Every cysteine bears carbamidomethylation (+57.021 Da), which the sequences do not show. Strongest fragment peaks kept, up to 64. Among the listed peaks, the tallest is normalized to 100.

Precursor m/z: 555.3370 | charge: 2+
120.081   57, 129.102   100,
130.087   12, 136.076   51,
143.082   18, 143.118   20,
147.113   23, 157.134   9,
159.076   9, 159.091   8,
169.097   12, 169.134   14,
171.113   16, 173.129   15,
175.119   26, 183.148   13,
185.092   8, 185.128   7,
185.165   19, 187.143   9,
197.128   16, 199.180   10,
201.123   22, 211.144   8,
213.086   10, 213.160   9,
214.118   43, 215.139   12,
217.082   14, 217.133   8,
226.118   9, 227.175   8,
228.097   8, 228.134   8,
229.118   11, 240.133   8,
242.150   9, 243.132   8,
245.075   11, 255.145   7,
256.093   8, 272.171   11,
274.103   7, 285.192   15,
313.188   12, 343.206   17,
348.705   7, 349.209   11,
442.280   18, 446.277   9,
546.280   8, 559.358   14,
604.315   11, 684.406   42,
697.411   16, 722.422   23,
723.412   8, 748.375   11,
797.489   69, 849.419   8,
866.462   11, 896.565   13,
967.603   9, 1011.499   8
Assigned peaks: 797.49 is y7 | 214.12 is b3 | 684.41 is y6 | 175.12 is y1 | 442.28 is y4 | 143.08 is b2 | 343.21 is y3 | 285.19 is a4 | 896.57 is y8 | 313.19 is b4 | 272.17 is y2 | 967.60 is y9 | 242.15 is AAV internal | 255.15 is y2-NH3
Candidate: AAAVLEIVAPR [99%]
PTMs: none; Chemical formula: C50H88N14O14; Mass error: -0.9 ppm; Share of listed intensity explained: 29%; Backbone bonds with an ion: 8 of 10; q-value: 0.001

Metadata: Digestion enzyme: trypsin. Fragmentation was done with HCD.